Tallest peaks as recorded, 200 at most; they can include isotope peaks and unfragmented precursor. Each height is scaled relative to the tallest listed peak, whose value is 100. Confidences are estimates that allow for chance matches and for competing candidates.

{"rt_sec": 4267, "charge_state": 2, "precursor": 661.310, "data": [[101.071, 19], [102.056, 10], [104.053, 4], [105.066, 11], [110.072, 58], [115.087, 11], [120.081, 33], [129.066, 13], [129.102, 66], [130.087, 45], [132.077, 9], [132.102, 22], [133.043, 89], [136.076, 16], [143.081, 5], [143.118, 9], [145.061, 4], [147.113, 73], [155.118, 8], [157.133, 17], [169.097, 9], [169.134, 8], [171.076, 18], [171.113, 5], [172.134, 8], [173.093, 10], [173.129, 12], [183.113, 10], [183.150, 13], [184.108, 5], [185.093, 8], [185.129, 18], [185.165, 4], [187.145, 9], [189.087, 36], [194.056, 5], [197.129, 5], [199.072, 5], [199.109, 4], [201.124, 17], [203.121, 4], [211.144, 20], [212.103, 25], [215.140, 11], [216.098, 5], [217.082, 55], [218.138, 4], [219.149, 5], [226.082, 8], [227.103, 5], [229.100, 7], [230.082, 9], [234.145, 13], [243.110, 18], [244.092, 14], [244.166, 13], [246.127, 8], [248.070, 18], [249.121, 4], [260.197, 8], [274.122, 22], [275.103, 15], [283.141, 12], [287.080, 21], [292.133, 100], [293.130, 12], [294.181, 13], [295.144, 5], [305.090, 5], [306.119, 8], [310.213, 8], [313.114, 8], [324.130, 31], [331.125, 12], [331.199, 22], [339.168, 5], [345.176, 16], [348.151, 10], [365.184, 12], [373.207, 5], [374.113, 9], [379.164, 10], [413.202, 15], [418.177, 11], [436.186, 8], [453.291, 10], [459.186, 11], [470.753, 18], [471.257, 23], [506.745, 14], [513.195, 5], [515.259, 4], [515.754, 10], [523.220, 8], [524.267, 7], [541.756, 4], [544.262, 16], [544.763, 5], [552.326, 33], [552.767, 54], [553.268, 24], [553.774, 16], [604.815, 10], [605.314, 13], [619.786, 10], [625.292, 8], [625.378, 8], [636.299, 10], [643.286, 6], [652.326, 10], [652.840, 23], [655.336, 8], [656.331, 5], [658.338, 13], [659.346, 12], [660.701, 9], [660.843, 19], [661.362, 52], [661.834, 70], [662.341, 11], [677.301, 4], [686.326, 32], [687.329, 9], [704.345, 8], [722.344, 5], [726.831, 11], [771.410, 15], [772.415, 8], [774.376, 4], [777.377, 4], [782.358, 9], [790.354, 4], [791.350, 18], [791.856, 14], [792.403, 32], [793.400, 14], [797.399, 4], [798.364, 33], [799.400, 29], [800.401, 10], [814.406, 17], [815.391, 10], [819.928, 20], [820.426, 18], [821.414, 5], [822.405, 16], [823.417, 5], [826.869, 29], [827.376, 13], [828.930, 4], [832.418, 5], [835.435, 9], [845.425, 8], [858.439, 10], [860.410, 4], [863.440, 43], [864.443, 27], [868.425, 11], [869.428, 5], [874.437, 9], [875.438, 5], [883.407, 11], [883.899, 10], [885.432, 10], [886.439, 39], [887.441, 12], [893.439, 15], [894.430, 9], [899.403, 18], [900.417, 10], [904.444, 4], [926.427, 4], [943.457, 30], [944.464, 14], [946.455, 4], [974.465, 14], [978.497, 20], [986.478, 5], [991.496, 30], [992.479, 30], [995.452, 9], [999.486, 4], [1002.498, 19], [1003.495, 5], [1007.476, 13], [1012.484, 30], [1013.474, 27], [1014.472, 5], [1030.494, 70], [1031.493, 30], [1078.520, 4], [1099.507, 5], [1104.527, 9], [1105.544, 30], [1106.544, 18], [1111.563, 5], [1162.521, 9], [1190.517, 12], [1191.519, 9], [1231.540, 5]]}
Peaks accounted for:
132.102	y1
292.133	y2
379.164	y3
436.186	y4
523.220	y5
636.299	y6
792.403	y7
863.440	y8
991.496	y9
1105.544	y10
217.082	b2
331.125	b3
459.186	b4
686.326	b6
799.400	b7
886.439	b8
943.457	b9
1030.494	b10
515.754	b10²⁺
1190.517	b11
274.122	y2-H2O
418.177	y4-H2O
845.425	y8-H2O
974.465	y9-NH3
199.072	b2-H2O
313.114	b3-H2O
513.195	b5-NH3
868.425	b8-H2O
926.427	b9-NH3
1012.484	b10-H2O
1013.474	b10-NH3
506.745	b10-H2O²⁺
189.087	a2
771.410	a7
858.439	a8
1002.498	a10
1162.521	a11
287.080	int GSC[+57.0215]-H2O
305.090	int GSC[+57.0215]
345.176	int LSGS
101.071	imm Q
133.043	imm C(cam)
687.329	b6+i
772.415	a7+i
793.400	y7+i
800.401	b7+i
864.443	y8+i
869.428	b8-H2O+i
887.441	b8+i
944.464	b9+i
1003.495	a10+i
1014.472	b10-NH3+i
1031.493	b10+i
1106.544	y10+i
1191.519	b11+i
Proposed peptide: TDNQARLSGSC[+57.0215]L
P(correct): 0.99
PTMs: carbamidomethylation on C11
Formula: C51H88N18O21S
Intensity explained: 37%
From protein: 3-keto-steroid reductase/17-beta-hydroxysteroid dehydrogenase 7 (HSD17B7, P56937)
Residues: 330-341
Species: Homo sapiens
Neutral mass: 1320.605 Da
Order taken from the database: T1-D2

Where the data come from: The sample is from Homo sapiens. Experimental condition: method: Q Exactive, LC-MS/MS. Tandem mass spectra were obtained by HCD.